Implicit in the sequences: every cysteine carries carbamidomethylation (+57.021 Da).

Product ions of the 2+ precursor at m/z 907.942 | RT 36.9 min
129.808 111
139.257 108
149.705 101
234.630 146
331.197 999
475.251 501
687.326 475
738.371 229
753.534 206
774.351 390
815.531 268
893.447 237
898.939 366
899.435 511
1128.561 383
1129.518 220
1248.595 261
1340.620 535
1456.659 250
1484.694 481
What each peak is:
y(3): 331.197
y(5): 475.251
y(7): 687.326
y(8): 774.351
precursor-18^2: 898.939
precursor-17^2: 899.435
b(10): 1128.561
b(12): 1340.620
b(14): 1484.694
Interpretation: SPERTEEVLSPDGSPSK (prob. 0.90)
PTMs: none | Intensity explained: 68% | Bonds covered: 4 of 16 | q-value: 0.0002 | Protein match: Gamma-adducin (Add3, Q9QYB5) | Residues: 664-680 | Protein's organism: Mus musculus | Residues whose order the peaks leave open: S1-L9, P11-D12, G13-S14, P15-K17

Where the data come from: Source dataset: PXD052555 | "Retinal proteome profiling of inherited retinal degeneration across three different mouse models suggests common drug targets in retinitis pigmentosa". The analysed material came from Mus musculus. The sample: material: retina; genotype: Pde6b rd10 homozygous; health: retinitis pigmentosa model; time: postnatal day 38; setting: dark rearing to postnatal day 28, then cyclic light rearing for 9 days; sex: male. Digestion enzyme: trypsin. Instrument used: Q Exactive. Fragmentation used: HCD.